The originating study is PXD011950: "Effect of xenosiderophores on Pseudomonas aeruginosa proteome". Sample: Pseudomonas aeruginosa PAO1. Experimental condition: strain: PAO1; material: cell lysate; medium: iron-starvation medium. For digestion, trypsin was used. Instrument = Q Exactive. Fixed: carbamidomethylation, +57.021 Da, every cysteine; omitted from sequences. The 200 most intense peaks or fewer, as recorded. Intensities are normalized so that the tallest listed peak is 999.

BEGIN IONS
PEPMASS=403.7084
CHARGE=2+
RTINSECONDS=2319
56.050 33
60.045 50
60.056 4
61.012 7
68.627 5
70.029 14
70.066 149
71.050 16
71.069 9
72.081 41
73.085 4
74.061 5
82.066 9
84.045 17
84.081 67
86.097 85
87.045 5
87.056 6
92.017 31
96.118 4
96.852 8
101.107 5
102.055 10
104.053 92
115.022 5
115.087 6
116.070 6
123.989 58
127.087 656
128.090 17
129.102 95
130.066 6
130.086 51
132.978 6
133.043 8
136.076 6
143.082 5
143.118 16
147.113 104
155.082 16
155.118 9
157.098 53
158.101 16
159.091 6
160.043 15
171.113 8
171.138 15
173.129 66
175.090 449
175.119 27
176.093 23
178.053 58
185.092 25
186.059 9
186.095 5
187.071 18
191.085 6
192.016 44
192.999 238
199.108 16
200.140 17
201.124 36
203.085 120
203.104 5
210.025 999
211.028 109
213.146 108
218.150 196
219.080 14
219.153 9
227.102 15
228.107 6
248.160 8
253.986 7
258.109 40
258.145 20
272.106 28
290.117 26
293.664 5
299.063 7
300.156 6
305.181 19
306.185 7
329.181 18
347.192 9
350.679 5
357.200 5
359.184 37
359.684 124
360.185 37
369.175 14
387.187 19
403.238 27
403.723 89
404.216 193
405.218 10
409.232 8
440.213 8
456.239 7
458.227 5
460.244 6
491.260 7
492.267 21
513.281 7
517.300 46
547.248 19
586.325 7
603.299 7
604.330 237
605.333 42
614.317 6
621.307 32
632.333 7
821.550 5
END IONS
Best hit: AMSIGEAK
How sure: high
Chemical formula: C33H59N9O12S | Theoretical neutral mass: 805.4004 Da | Error: +2.3 ppm | Matched intensity: 34% | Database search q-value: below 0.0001 | Protein: RNA polymerase sigma factor RpoD (rpoD, P26480) | Position in protein: 368-375 | Organism: Pseudomonas aeruginosa | Precursor neutral mass: 805.402 Da
Identified fragments: a2 = 175.09; y6 = 604.33; y2 = 218.15; b2 = 203.09; y1 = 147.11; y1-18 = 129.10; Imm-M = 104.05; Imm-L/I = 86.10; Imm-K-17 = 84.08; y1-17 = 130.09; Imm-S = 60.05; y5 = 517.30; y6 M+1 = 605.33; internal GEA = 258.11; y7-18^2 = 359.18; y2-17 = 201.12; b3-18 = 272.11; b3 = 290.12; a2 M+1 = 176.09; internal SIG = 258.15; y4-17 = 387.19; y3-18 = 329.18; Imm-E-18 = 84.05; y2-18 = 200.14; Imm-E = 102.06; y2 M+1 = 219.15; y3 = 347.19; y6-18 = 586.33; internal IGE = 300.16; Imm-K = 101.11; y6-18^2 = 293.66